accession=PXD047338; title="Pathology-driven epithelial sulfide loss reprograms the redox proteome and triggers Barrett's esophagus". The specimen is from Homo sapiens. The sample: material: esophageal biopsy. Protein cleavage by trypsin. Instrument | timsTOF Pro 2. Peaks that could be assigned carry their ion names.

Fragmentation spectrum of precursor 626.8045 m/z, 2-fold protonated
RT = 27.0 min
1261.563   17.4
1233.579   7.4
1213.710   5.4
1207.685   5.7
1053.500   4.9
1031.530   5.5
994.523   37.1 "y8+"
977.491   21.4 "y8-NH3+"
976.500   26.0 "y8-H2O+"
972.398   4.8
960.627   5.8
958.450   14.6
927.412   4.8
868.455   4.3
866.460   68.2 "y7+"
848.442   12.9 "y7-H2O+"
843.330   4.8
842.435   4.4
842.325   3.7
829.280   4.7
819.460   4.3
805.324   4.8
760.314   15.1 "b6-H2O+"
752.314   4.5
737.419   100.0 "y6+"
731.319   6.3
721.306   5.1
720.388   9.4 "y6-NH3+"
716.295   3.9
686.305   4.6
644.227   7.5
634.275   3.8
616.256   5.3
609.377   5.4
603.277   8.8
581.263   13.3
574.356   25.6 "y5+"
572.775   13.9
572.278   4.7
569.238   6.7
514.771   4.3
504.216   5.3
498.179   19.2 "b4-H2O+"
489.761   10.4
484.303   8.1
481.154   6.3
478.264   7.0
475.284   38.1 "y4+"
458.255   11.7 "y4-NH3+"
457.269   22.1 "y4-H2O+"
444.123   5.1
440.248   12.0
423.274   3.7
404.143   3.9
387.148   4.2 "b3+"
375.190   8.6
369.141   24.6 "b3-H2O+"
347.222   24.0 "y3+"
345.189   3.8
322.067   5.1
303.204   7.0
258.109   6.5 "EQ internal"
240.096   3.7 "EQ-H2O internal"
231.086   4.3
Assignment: EEQEYVQTVK (99%)
Calculated mass: 1251.5983 Da; Precursor error: -3.1 ppm; Bond coverage: 6 of 9; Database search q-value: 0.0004; Protein: Annexin A1 (ANXA1, P04083); Species: Homo sapiens; Measured neutral mass: 1251.594 Da; Peptide ends: one end was not made by the enzyme